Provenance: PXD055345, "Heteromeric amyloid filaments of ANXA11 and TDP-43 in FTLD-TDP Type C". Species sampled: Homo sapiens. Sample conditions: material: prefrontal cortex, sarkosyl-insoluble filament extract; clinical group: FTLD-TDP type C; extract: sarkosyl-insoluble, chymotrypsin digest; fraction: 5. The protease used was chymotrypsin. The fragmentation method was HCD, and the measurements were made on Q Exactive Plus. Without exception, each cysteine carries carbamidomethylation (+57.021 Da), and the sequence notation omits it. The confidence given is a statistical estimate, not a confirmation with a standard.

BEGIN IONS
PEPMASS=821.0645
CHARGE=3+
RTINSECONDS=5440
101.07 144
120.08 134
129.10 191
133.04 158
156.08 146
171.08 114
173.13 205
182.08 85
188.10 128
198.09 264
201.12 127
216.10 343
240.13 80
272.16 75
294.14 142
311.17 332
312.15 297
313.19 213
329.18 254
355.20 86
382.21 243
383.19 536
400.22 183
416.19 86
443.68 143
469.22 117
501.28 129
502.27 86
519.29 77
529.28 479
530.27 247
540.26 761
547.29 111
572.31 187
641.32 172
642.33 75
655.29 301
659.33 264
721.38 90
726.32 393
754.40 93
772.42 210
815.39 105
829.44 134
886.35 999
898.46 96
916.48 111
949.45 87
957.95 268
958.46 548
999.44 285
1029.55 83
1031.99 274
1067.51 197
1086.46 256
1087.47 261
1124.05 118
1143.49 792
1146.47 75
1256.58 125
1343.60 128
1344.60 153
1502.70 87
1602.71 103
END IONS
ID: QSIAFPSKTSASIGSLCADARMY, probability 0.99
Calculated monoisotopic mass: 2460.1777 Da
Mass error: -2.5 ppm
Intensity explained: 75%
Bonds covered: 16 of 22
From protein: Myelin proteolipid protein (PLP1, P60201)
Taxon: Homo sapiens
Cleavage: one end was not made by the enzyme
Residues whose order the peaks leave open: Q1-S2, P6-K8, T9-A11, R21-M22
Interpreted peaks: 101.07: a_1; 120.08: imm. F; 133.04: imm. C(cam); 173.13: internal SI-CO; 182.08: y_1; 188.10: a_2; 198.09: b_2-H2O; 201.12: internal SI; 216.10: b_2; 272.16: internal SIA; 311.17: b_3-H2O; 312.15: b_3-NH3; 313.19: internal PSK; 329.18: b_3; 382.21: b_4-H2O; 383.19: b_4-NH3; 400.22: b_4; 443.68: y_7++; 469.22: y_3; 519.29: a_5; 529.28: b_5-H2O; 540.26: y_4; 547.29: b_5; 572.31: internal PSKTSA; 655.29: y_5; 726.32: y_6; 815.39: prec-NH3+++; 886.35: y_7; 949.45: y_18-NH3++; 957.95: y_18++; 958.46: y_18++ 13C; 999.44: y_8; 1086.46: y_9; 1087.47: y_9 13C; 1143.49: y_10; 1256.58: y_11; 1343.60: y_12; 1344.60: y_12 13C; 1602.71: y_15